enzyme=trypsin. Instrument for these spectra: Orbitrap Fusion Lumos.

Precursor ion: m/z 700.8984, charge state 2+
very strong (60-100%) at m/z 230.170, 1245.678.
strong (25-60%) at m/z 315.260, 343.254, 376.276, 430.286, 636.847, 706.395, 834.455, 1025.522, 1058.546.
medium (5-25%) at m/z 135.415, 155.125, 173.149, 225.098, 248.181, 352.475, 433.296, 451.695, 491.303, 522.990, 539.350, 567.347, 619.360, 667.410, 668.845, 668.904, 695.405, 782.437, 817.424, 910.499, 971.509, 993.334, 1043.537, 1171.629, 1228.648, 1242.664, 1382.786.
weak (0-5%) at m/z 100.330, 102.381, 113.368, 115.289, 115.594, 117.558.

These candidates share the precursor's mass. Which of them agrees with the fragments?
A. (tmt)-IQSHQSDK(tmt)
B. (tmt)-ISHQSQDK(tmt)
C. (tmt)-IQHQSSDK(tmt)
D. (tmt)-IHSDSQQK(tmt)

Answer: B
Totals of matched b and y ions: 8 for A, 14 for B, 6 for C and 6 for D.

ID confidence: 99%
Peak assignments: int(SH) at 225.098, intact tag at 230.170, a_1 at 315.260, b_1 at 343.254, y_1 at 376.276, b_2 at 430.286, y_2 at 491.303, a_3 at 539.350, b_3 at 567.347, y_3 at 619.360, a_4 at 667.410, b_4 at 695.405, y_4 at 706.395, b_5 at 782.437, y_5-NH3 at 817.424, y_5 at 834.455, b_6 at 910.499, y_6 at 971.509, b_7 at 1025.522, y_7 at 1058.546